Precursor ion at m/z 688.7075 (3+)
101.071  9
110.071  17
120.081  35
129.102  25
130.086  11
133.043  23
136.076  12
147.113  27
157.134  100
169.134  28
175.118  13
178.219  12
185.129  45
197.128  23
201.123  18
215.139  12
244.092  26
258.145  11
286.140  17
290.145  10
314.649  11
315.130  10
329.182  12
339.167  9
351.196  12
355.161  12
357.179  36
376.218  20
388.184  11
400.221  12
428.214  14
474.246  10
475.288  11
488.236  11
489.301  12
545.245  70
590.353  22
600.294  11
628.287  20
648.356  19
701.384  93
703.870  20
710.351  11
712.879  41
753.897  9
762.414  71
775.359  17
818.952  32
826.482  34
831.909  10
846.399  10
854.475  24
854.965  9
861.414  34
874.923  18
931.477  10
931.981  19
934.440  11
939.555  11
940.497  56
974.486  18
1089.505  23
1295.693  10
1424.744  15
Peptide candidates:
1. ALGDALVENNQLHVTLTQK	99%
Chemical formula: C89H150N26O30; Calculated mass: 2063.1011 Da; Mass error: -0.2 ppm; Intensity explained: 59%; Cleavages seen: 12 of 18; Precursor neutral mass: 2063.101 Da; Order not fixed by the main ion series: A1-L2, G3-D4, N9-Q11, H13-V14, T17-Q18
Interpreted peaks: 147.113 y1 | 376.218 y3 | 489.301 y4 | 590.353 y5 | 826.482 y7 | 939.555 y8 | 1295.693 y11 | 648.356 y11^2+ | 1424.744 y12 | 712.879 y12^2+ | 762.414 y13^2+ | 818.952 y14^2+ | 854.475 y15^2+ | 940.497 y17^2+ | 185.129 b2 | 357.179 b4 | 428.214 b5 | 129.102 y1-H2O | 130.086 y1-NH3 | 258.145 y2-NH3 | 703.870 y12-H2O^2+ | 753.897 y13-NH3^2+ | 931.981 y17-NH3^2+ | 339.167 b4-H2O | 157.134 a2 | 329.182 a4 | 400.221 a5 | 197.128 internal TL-H2O | 201.123 internal VT | 215.139 internal TL | 244.092 internal EN | 286.140 internal LGD | 101.071 Q immonium | 110.071 H immonium | 854.965 y15^2+ isotope

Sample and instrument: Conditions of this sample: run type: standard; material: synthetic tryptic peptide pool. MS/MS on Orbitrap Fusion ETD, fragmentation by HCD. Source: synthetic peptides.